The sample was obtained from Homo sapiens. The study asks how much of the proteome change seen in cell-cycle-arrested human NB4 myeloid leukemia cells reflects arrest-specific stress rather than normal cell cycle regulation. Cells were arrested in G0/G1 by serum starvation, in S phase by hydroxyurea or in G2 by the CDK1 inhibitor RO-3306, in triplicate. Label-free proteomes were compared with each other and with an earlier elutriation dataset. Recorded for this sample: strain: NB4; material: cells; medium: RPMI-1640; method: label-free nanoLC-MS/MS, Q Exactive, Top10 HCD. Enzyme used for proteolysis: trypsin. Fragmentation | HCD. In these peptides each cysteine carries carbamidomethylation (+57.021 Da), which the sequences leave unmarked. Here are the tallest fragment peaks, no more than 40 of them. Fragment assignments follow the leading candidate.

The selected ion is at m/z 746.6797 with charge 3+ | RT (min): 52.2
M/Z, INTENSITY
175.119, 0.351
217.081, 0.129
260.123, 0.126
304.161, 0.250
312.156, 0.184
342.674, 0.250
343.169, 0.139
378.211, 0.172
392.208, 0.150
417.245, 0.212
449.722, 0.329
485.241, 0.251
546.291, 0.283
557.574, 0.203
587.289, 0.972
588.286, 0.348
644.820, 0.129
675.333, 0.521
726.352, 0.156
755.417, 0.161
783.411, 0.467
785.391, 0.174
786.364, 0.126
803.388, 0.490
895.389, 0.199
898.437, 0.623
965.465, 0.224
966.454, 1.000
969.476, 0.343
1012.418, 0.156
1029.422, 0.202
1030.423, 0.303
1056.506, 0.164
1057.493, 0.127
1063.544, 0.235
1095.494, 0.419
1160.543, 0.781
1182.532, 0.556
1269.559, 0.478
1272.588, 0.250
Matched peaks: 175.119 y1, 217.081 int(SE), 304.161 y2, 312.156 int(PVD), 342.674 b7^2+, 392.208 b8^2+, 417.245 y3, 449.722 b9^2+, 485.241 b10^2+, 546.291 y4, 587.289 b6, 675.333 y5, 755.417 a8, 783.411 b8, 786.364 y6-NH3, 803.388 y6, 898.437 b9, 966.454 y7, 969.476 b10, 1056.506 b11, 1095.494 y8, 1182.532 y9, 1269.559 y10, 1272.588 b13
Top hit: RQTSGGPVDASSEYQQ(deam)ELER - confident, 98%
Molecular formula: C91H144N28O38
Calculated monoisotopic mass: 2237.0196 Da
Precursor mass error: -1.1 ppm
Explained intensity: 71%
Bond coverage: 14 of 19
Precursor neutral mass: 2237.017 Da
Order taken from the database: R1-G6